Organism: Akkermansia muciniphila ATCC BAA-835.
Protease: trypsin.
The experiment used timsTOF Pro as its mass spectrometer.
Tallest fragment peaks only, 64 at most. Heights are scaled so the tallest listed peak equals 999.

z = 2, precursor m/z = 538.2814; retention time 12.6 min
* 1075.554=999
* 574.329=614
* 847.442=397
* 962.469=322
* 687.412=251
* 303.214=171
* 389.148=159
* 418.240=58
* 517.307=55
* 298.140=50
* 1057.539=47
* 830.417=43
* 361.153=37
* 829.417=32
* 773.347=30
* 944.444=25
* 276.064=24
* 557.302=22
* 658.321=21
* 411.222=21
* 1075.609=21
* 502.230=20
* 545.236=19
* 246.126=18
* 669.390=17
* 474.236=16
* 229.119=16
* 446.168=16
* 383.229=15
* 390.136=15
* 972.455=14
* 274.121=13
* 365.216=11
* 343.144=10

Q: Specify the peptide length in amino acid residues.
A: The peptide has 9 residues.

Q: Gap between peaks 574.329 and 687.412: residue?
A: They sit 113.083 apart, and that matches leucine or isoleucine (L/I) (residue mass 113.084).

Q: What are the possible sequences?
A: LDC(+57.02)LGVDKR - 99%

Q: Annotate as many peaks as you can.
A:
ion	m/z
b2	229.119
int C(+57.02)L-CO	246.126
int C(+57.02)L	274.121
int DC(+57.02)	276.064
y2	303.214
a3	361.153
b3	389.148
y3	418.240
int DC(+57.02)LG	446.168
a4	474.236
b4	502.230
y4	517.307
y5-NH3	557.302
y5	574.329
b6	658.321
y6	687.412
b7	773.347
y7-NH3	830.417
y7	847.442
y8	962.469
parent	1075.554

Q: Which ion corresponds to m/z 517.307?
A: Identity of m/z 517.307: y4 - the last 4 residues (VDKR), charge 1+.

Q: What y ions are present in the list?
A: y2, y3, y4, y5, y6, y7 and y8.

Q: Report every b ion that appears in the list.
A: b2, b3, b4, b6 and b7.

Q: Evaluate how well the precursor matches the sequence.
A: Expected m/z 538.2819; deviation -0.9 ppm.